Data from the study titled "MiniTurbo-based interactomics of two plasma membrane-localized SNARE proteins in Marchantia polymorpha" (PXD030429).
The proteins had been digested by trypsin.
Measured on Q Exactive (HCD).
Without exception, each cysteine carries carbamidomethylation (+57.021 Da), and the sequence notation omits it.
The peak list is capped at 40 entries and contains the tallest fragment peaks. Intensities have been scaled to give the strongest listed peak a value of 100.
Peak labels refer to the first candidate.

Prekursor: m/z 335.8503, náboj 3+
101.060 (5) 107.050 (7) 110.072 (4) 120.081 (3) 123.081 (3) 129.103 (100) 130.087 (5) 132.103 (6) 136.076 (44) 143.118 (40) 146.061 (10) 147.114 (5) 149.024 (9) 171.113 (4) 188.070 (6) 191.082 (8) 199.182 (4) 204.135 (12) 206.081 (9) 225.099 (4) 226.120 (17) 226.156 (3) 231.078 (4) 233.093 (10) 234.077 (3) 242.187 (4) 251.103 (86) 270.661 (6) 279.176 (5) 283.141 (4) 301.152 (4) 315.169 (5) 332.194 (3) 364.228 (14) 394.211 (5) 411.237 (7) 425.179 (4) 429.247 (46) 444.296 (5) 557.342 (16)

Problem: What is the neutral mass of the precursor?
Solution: 1004.529 Da, i.e. (m/z − 1.00728) × 3.

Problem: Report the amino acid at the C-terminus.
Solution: Lysine, symbol K.

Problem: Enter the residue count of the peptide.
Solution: 9 residues in total.

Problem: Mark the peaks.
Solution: 147.11 (y1 +K), 204.14 (y2 +G), 332.19 (y3 +Q), 429.25 (y4 +P), 557.34 (y5 +K), 279.18 (y5²⁺), 364.23 (y7²⁺ +GL), 129.10 (y1-H2O), 130.09 (y1-NH3), 315.17 (y3-NH3), 411.24 (y4-H2O), 270.66 (y5-NH3²⁺), 251.10 (a2), 143.12 (internal-GL-CO), 171.11 (internal-GL), 226.12 (internal-PQ), 226.16 (internal-KP), 242.19 (internal-LK), 283.14 (internal-PQG), 136.08 (Imm-Y)

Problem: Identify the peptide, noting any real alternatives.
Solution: DYGLKPQGK (confidence 0.99)

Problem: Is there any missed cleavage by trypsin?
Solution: No.

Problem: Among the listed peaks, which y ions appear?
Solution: y1, y2, y3, y4, y5 and y7.

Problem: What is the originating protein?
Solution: J domain-containing protein (AXG93_2189s1230, A0A176WQV3), residues 43 to 51.

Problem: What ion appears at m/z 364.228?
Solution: Ion: y7²⁺. m/z: 364.228. Corresponds to the last 7 residues (GLKPQGK), charge 2+.